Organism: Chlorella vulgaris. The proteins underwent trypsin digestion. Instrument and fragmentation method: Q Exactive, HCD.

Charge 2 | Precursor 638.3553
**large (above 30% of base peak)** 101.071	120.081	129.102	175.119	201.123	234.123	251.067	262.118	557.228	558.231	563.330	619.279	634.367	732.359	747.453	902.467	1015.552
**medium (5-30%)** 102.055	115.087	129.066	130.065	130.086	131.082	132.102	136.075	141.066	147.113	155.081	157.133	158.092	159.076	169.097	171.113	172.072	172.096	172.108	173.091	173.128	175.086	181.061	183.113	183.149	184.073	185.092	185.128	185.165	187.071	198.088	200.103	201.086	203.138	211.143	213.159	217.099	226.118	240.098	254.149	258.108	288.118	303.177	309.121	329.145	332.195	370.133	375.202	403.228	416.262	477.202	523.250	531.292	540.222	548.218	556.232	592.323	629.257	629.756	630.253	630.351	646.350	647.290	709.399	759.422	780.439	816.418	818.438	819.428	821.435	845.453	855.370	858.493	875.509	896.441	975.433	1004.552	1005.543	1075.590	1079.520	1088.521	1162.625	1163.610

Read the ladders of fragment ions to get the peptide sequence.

With a charge of 2+, the precursor at m/z 638.3553 amounts to 1274.696 Da as a neutral molecule.

In the y series, reading runs from the C-terminus and begins at water plus a proton (19.018):
y1 175.119: +156.101 = R
y2 303.177: +128.058 = Q
y3 416.262: +113.085 = L/I
y4 563.330: +147.068 = F
y5 634.367: +71.037 = A
y6 747.453: +113.086 = L/I
y7 875.509: +128.056 = Q
y8 1004.552: +129.043 = E
y9 1075.590: +71.038 = A
y10 1162.625: +87.035 = S
MH+ exceeds the last y ion by 113.08, corresponding to L/I

The assignment is LSAEQLAFLQR, and calculation gives its mass as 1274.698 Da. The steps do not tell L from I, so the letters chosen there are not shown by the ladders.

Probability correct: 0.99
Annotation: {"y1": 175.119, "y2": 303.177, "y3": 416.262, "y4": 563.330, "y5": 634.367, "y6": 747.453, "y7": 875.509, "y8": 1004.552, "y9": 1075.590, "y10": 1162.625, "b2": 201.123, "y1-NH3": 158.092, "b2-H2O": 183.113, "b3-H2O": 254.149, "a2": 173.128, "int. SAE": 288.118, "int. AEQ": 329.145, "int. LAF": 332.195, "imm Q": 101.071, "imm E": 102.055, "imm F": 120.081}